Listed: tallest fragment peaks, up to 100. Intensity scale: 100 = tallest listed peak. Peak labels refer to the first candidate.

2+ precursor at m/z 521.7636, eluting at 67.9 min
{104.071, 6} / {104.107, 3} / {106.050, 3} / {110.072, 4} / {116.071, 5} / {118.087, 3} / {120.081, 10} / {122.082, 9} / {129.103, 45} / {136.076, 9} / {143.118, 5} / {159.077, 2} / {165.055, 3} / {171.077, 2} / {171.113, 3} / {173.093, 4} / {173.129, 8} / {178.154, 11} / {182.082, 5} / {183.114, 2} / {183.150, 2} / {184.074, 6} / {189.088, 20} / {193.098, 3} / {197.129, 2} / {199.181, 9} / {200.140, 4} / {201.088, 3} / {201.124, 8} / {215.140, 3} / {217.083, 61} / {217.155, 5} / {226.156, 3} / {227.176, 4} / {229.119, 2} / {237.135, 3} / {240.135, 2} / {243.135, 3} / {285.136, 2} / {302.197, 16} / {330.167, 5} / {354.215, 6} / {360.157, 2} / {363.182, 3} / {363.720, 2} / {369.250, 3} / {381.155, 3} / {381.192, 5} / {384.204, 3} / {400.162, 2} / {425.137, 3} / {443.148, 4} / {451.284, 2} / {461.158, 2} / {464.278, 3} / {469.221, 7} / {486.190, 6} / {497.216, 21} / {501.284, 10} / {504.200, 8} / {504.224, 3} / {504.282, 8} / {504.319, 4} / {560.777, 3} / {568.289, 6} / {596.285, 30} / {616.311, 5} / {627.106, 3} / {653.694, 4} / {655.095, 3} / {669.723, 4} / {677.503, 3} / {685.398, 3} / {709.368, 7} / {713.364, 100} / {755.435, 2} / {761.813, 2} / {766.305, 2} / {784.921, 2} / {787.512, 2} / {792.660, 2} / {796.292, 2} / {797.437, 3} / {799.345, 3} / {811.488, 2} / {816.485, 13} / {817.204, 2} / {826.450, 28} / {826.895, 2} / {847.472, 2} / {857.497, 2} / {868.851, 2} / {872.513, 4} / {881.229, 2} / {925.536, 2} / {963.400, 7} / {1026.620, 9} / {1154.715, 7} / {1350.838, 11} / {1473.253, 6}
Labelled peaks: 110.072 Imm-H; 118.087 y1; 120.081 Imm-F; 189.088 a2; 217.083 b2; 217.155 y2; 330.167 b3; 354.215 y3; 360.157 int PDF; 384.204 int FHV; 400.162 int DFH; 497.216 int PDFH; 501.284 y4; 596.285 int PDFHV; 616.311 y5; 713.364 y6; 826.450 y7
Match: SELPDFHVV
Match confidence: near certain, 99%
Mods: none; Calculated mass: 1041.5131 Da; Backbone bonds with an ion: 7 of 8; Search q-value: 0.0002; From protein: Extracellular matrix organizing protein FRAS1 (FRAS1, Q86XX4); Order not shown by the fragments: S1-E2

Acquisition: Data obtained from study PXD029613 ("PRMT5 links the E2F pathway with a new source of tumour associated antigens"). The analysed material came from Homo sapiens. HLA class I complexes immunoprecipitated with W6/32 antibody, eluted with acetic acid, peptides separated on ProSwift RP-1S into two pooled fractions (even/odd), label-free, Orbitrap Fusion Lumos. Sample conditions: strain: HCT116; material: colon cancer cells. The workflow contained no protease digestion step. Spectra were acquired on Orbitrap Fusion Lumos.